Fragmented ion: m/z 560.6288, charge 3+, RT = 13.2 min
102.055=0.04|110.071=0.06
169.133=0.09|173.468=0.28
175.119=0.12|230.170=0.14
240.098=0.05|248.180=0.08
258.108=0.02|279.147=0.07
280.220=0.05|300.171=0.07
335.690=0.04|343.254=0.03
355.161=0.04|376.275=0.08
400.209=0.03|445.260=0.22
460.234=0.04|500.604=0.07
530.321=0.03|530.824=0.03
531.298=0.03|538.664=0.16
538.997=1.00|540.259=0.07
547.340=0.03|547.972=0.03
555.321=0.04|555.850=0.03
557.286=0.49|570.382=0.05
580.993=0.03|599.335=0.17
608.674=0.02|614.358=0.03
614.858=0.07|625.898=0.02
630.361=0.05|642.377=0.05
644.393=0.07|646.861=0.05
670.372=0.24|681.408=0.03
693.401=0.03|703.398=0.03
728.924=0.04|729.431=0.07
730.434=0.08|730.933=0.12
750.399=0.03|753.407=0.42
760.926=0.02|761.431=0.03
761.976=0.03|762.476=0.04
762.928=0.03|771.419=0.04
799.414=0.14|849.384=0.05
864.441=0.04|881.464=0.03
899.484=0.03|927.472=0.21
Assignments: 557.29: y(5), 753.41: y(7), 670.37: b(5), 445.26: b(2), 927.47: b(7), 599.34: b(4), 799.41: b(6), 230.17: cleaved tag, 175.12: y(1), 279.15: y(5) 2+, 540.26: y(5)-NH3, 642.38: a(5), 240.10: int GAE-H2O, 460.23: y(4), 355.16: int EQP, 771.42: a(6), 102.06: imm(E), 864.44: y(8)-NH3, 881.46: y(8), 899.48: a(7), 258.11: int GAE
Sequence: (+229.16)-SQPGAEQPVPGPMR 0.99
Modifications: a TMT 6/10/11-plex tag on the N-terminus | Calculated monoisotopic mass: 1678.8664 Da | Matched intensity: 45% | Organism: Chaetomium thermophilum | Observed mass: 1678.865 Da | Specificity: one end was not made by the enzyme | Order taken from the database: S1-Q2, P3-G4, P8-V9, G11-M13

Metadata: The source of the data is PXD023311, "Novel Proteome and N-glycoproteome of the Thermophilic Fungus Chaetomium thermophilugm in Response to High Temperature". Material from Thermochaetoides thermophila was analysed. The sample: strain: CGMCC 3.17990; material: mycelium; medium: CCM medium; time: 3 days growth; temperature: 30, 50 and 55 °C mixed in one TMT set; fraction: 15. The peptides come from proteins digested with trypsin. The fragmentation method was HCD, and the measurements were made on Q Exactive Plus.